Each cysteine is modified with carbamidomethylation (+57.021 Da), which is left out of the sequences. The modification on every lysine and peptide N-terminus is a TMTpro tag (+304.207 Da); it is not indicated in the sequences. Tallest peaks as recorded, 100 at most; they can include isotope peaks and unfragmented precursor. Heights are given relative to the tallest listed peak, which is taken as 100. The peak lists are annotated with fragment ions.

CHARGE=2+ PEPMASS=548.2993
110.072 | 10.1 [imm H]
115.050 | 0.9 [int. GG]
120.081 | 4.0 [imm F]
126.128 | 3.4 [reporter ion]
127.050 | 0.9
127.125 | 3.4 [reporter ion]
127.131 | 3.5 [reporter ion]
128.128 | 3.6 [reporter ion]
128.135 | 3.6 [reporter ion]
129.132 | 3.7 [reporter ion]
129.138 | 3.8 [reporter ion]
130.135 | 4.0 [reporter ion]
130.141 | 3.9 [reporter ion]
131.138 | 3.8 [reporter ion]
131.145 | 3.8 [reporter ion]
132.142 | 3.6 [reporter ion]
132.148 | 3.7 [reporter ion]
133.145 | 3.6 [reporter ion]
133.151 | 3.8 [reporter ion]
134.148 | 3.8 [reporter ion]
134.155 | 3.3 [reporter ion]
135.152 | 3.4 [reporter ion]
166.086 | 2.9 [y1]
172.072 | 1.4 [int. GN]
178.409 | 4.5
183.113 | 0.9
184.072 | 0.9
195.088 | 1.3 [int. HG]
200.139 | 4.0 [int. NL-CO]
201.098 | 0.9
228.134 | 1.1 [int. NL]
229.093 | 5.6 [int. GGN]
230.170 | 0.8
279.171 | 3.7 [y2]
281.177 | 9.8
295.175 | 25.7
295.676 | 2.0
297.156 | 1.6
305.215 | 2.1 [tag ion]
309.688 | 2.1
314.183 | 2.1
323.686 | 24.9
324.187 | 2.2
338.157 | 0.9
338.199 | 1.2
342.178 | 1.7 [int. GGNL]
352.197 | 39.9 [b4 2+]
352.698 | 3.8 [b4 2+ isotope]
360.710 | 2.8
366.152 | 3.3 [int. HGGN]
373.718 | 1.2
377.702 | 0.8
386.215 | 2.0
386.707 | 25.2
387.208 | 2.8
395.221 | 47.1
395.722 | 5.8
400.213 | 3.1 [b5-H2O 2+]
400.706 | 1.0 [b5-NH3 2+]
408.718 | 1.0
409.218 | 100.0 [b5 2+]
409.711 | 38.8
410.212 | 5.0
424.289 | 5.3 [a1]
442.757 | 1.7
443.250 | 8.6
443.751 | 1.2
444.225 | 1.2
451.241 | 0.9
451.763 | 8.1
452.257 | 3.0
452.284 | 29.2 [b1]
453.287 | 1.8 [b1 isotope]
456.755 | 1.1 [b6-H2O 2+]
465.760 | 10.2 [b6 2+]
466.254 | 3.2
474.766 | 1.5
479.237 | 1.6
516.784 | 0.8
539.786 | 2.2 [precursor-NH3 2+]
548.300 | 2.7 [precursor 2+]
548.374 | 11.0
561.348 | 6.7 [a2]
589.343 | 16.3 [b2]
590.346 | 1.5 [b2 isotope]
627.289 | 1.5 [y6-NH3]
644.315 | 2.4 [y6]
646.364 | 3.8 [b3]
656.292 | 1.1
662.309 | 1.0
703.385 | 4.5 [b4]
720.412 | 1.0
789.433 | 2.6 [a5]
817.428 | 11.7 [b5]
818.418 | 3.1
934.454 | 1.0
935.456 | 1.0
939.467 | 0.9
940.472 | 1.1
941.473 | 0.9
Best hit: FHGGNLF
Conf.: almost certain
Also possible: none found
Precursor mass error: +0.6 ppm
Share of listed intensity explained: 57%
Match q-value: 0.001
Measured neutral mass: 1094.584 Da
Peptide ends: one end was not made by the enzyme
Order not fixed by the main ion series: none

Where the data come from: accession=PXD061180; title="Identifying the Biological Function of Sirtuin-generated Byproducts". In terms of species, the sample is from Homo sapiens. Digestion enzyme: trypsin. Tandem mass spectra were obtained on Orbitrap Fusion Lumos by means of HCD fragmentation.